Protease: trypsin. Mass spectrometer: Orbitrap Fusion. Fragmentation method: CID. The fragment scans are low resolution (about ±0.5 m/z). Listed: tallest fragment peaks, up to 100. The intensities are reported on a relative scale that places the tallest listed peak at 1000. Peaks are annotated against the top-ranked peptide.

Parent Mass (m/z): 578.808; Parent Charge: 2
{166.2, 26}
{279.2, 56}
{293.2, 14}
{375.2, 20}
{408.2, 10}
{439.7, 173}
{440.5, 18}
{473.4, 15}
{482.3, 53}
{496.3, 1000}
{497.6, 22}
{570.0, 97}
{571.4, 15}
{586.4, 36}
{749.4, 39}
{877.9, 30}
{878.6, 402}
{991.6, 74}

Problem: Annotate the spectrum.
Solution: y1 +F 166.2, y2 +I 279.2, y3 +E 408.2, b2 +(+229.16)-DQ 473.4, b3 +I 586.4, b4 +Y 749.4, b5 +E 878.6, b6 +I 991.6, prec-H2O++ 570.0

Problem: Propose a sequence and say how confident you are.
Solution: (+229.16)-DQIYEIF
ID confidence: confident, 99%
Other candidates: none close

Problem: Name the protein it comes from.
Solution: RNA helicase (PAPYR_2619, A0ABQ8UPS0), residues 196 to 202.